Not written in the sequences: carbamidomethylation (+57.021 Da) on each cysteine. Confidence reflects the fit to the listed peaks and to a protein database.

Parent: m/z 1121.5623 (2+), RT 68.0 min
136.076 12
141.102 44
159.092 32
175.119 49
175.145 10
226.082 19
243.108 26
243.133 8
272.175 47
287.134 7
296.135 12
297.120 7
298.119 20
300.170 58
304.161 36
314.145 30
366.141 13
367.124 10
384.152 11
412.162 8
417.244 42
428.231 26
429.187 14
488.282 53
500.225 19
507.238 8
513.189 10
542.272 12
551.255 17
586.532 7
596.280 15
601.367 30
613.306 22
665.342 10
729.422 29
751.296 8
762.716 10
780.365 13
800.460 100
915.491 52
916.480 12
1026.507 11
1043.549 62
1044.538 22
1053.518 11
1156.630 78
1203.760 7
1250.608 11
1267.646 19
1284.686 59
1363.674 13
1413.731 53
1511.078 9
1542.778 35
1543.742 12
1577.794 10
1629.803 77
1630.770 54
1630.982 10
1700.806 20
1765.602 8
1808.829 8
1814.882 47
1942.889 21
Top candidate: IWQNASEEQLQDAQLAIER 0.99
Mods: none
Formula: C96H152N28O34
Calculated mass: 2241.1026 Da
Error: +3.3 ppm
Backbone bonds with an ion: 17 of 18
Protein match: GTPase-activating protein and VPS9 domain-containing protein 1 (GAPVD1, Q14C86)
Residues: 1301-1319
Observed mass: 2241.110 Da
Residues the ladder does not order: I1-W2
Interpreted peaks:
136.076 12 ?
141.102 44 ?
159.092 32 imm. W
175.119 49 y1
175.145 10 ?
226.082 19 ?
243.108 26 int. QN
243.133 8 int. IE
272.175 47 a2
287.134 7 y2-NH3
296.135 12 ?
297.120 7 ?
298.119 20 ?
300.170 58 b2
304.161 36 y2
314.145 30 int. QNA
366.141 13 ?
367.124 10 ?
384.152 11 ?
412.162 8 ?
417.244 42 y3
428.231 26 b3
429.187 14 int. WQN
488.282 53 y4
500.225 19 int. WQNA
507.238 8 ?
513.189 10 ?
542.272 12 b4
551.255 17 ?
586.532 7 ?
596.280 15 b5-NH3
601.367 30 y5
613.306 22 b5
665.342 10 ?
729.422 29 y6
751.296 8 ?
762.716 10 ?
780.365 13 ?
800.460 100 y7
915.491 52 y8
916.480 12 ?
1026.507 11 ?
1043.549 62 y9
1044.538 22 ?
1053.518 11 ?
1156.630 78 y10
1203.760 7 ?
1250.608 11 ?
1267.646 19 ?
1284.686 59 y11
1363.674 13 ?
1413.731 53 y12
1511.078 9 ?
1542.778 35 y13
1543.742 12 ?
1577.794 10 ?
1629.803 77 y14
1630.770 54 ?
1630.982 10 ?
1700.806 20 ?
1765.602 8 ?
1808.829 8 b16-NH3
1814.882 47 y16
1942.889 21 ?

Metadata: organism=Homo sapiens. Conditions of this sample: clinical group: histologically normal; time: adult; material: B cells; extract: basic reversed-phase peptide fractionation; method: basic reversed-phase fractionation, LTQ Orbitrap Elite; fraction: 09. Fragmentation type: HCD.